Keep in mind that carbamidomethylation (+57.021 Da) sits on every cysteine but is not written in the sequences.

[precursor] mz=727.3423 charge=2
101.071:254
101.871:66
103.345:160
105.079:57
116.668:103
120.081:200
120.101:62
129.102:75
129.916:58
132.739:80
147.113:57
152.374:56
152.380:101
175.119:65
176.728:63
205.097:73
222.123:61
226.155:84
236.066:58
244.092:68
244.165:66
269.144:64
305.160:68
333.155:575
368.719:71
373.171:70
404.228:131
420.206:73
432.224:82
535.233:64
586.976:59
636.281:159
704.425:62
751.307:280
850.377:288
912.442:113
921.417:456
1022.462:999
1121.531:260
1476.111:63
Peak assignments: y1 at 147.11, y4 at 420.21, y5 at 535.23, y6 at 636.28, y7 at 751.31, y8 at 850.38, y9 at 921.42, y10 at 1022.46, b2 at 205.10, b3 at 333.16, b4 at 432.22, y1-H2O at 129.10, a3 at 305.16, a4 at 404.23, imm Q at 101.07, imm F at 120.08
Peptide candidates: {"FGQVTAVDTDSEGK": "99%"}
Chemical formula: C61H96N16O25
Precursor error: -2.2 ppm
Share of listed intensity explained: 66%
Protein: Peptidyl-glycine alpha-amidating monooxygenase A (pam-a, A0A2B4T0K1)
Residues: 393-406
Residues the ladder does not order: F1-G2, S11-G13

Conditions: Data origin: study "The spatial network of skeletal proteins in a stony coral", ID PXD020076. Sample from Stylophora pistillata. Sample details: material: skeleton (cleaned skeletal powder); treatment: BS3 cross-linking; extract: EDTA-soluble skeletal organic matrix. Proteins were subjected to digestion with trypsin. Measured on Q Exactive HF.